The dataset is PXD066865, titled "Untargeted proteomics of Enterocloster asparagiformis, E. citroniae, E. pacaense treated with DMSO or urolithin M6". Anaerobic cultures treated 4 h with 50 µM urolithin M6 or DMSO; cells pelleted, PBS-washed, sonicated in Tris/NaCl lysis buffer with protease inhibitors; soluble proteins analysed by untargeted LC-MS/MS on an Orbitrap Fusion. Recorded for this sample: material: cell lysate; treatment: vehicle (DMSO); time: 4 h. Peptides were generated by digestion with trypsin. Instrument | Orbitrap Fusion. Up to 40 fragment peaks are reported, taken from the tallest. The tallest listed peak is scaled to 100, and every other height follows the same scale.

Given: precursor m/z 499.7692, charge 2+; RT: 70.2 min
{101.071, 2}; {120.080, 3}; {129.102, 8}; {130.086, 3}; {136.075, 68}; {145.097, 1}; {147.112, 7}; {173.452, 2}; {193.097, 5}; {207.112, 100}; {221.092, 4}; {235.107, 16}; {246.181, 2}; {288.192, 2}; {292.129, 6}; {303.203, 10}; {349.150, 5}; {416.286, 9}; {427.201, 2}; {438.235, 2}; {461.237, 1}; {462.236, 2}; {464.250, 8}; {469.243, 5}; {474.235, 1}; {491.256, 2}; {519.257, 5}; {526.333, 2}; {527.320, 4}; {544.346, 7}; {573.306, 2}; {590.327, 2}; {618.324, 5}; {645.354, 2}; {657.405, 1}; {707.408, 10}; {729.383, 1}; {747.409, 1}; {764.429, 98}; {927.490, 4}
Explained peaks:
y1 +K: 147.11
y2 +V: 246.18
y3 +G: 303.20
y4 +L: 416.29
y5 +Q: 544.35
y6 +Y: 707.41
y7 +G: 764.43
y8 +Y: 927.49
y8^2: 464.25
b2 +AY: 235.11
b3 +G: 292.13
y1-18: 129.10
y1-17: 130.09
y5-17: 527.32
y7-17: 747.41
a2: 207.11
precursor-17^2: 491.26
int(YG-28): 193.10
int(YG): 221.09
int(GYQ): 349.15
int(GYQL): 462.24
immonium Q: 101.07
immonium Y: 136.08
Interpretation: AYGYQLGVK (confidence 99%)
Mods: none; Molecular formula: C47H71N11O13; Calculated monoisotopic mass: 997.5233 Da; Precursor error: +0.6 ppm; Bond coverage: 8 of 8